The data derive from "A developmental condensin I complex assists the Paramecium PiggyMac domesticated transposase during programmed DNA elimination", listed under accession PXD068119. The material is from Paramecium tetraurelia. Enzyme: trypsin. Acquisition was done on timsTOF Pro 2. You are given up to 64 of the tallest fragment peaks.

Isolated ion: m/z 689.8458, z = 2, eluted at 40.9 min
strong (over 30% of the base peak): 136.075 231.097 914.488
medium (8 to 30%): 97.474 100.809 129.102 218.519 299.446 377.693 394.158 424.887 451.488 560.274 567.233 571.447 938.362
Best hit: TEYAPSDQNLLK
P(correct): 90%
Other contenders: n/a
Modified residues: none
Formula: C60H95N15O22
Precursor mass error: -0.4 ppm
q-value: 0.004
Species: Paramecium tetraurelia
Fragment assignments:
y8 914.488
b2 231.097
immonium Y 136.075
b3 394.158
y1-H2O 129.102